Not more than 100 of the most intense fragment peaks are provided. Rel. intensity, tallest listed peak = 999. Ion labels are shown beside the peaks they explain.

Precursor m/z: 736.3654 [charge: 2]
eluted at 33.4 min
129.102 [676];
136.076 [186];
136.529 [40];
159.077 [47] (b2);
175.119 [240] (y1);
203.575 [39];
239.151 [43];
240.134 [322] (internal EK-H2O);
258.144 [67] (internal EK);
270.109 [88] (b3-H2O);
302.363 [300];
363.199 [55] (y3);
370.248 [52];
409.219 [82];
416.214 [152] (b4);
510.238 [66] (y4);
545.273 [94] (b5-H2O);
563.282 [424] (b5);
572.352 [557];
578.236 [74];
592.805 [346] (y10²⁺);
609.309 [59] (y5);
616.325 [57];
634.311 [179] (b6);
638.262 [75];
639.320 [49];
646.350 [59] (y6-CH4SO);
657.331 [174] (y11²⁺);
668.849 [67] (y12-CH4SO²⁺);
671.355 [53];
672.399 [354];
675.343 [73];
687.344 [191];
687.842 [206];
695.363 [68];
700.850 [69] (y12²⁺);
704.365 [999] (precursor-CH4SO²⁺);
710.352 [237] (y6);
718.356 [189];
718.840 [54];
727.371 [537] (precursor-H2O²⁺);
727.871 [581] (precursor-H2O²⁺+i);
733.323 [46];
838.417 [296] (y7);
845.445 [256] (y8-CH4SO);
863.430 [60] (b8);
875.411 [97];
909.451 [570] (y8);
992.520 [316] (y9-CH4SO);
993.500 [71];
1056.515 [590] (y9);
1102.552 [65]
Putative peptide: ASEKFAQTVM[Oxidation]TSR
Chance of being right: 99%
Other contenders: -
Modifications: oxidation on M10
Formula: C61H102N18O22S
Calculated mass: 1470.7137 Da
Precursor error: +1.7 ppm
Bonds covered: 11 of 12
Order not shown by the fragments: T11-S12

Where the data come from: In terms of species, the sample is from Homo sapiens. Recorded for this sample: material: cultured breast cancer cells. Cleavage enzyme: trypsin. Peptides were fragmented with HCD.